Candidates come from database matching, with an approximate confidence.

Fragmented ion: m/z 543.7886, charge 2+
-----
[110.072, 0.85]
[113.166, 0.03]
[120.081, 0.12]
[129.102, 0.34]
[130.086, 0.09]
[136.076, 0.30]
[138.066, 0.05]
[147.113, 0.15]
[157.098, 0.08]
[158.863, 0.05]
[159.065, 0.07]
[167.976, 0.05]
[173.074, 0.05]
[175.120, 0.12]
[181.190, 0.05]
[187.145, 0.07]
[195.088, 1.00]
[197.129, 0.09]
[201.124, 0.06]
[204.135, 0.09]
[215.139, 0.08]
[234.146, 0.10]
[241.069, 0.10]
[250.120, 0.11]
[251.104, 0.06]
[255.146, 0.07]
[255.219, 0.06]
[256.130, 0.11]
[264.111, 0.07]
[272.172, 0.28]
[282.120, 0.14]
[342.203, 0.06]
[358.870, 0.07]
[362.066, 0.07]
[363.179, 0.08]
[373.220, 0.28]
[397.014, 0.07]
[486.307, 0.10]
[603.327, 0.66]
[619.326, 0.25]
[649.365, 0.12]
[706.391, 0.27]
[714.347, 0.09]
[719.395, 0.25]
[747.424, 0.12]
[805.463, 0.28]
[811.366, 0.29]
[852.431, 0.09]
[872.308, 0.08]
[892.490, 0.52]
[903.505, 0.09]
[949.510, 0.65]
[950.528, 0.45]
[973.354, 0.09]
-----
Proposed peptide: HGSVGYLTPR
Posterior probability: 0.99
Modifications: none
Formula: C48H75N15O14
Calculated mass: 1085.5618 Da
Share of listed intensity explained: 58%
Backbone bonds with an ion: 9 of 9
From protein: Mediator of RNA polymerase II transcription subunit 1 (MED1, Q15648)
Location: 205-214
Measured neutral mass: 1085.563 Da
What each peak is:
* 110.072 = H immonium
* 129.102 = VG-28 internal
* 136.076 = Y immonium
* 157.098 = VG internal
* 175.120 = y1
* 187.145 = LT-28 internal
* 195.088 = b2
* 197.129 = LT-18 internal
* 215.139 = LT internal
* 255.146 = y2-17
* 264.111 = b3-18
* 272.172 = y2
* 282.120 = b3
* 363.179 = b4-18
* 373.220 = y3
* 486.307 = y4
* 649.365 = y5
* 706.391 = y6
* 805.463 = y7
* 892.490 = y8
* 949.510 = y9

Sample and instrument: Sample from Homo sapiens. These are HCD spectra.